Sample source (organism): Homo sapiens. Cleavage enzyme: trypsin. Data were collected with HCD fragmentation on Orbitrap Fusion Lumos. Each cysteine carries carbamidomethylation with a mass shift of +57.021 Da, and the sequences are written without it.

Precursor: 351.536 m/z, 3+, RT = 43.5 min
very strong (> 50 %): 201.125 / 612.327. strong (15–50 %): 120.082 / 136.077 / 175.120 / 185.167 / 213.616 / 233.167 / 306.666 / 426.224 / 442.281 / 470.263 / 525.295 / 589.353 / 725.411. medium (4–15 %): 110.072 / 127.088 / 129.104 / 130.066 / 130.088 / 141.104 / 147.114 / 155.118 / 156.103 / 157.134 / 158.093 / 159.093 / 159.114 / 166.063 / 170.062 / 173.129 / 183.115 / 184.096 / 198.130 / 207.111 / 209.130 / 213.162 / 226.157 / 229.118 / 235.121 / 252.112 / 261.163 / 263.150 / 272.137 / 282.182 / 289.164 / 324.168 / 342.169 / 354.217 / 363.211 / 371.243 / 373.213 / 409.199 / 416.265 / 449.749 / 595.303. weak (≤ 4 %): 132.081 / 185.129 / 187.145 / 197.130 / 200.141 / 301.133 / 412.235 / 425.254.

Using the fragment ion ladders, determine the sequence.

The precursor appears at m/z 351.536 with charge 3+; its neutral mass is 1051.586 Da.

Starting from water plus a proton (19.018), the y series reads from the C-terminus:
y1 175.120: +156.102 = R
y2 289.164: +114.044 = N
y3 426.224: +137.060 = H
y4 525.295: +99.071 = V
y5 612.327: +87.032 = S
y6 725.411: +113.084 = L/I
Difference between MH+ and the last y ion: 327.18 = a gap that this step does not resolve

Together the steps give [327.18]LSVHNR, with each open stretch written as its mass. Mass does not tell L from I, so L stands for either.

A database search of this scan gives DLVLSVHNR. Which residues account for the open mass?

The gap of 327.18 is DLV, calculated 327.179.
The whole peptide comes to 1051.577 Da, against 1051.586 measured.

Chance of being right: 0.99
Annotation: a2 = 201.125; y5 = 612.327; y3 = 426.224; y1 = 175.120; internal-LV-CO = 185.167; y3 2+ = 213.616; y4 = 525.295; y6 = 725.411; y5 2+ = 306.666; y2 = 289.164; y3-NH3 = 409.199; b2 = 229.118; internal-LV = 213.162; internal-SVH = 324.168; y5-NH3 = 595.303; y2-NH3 = 272.137; y6 2+ = 363.211; y4 2+ = 263.150; internal-HN = 252.112; immonium H = 110.072; y1-NH3 = 158.093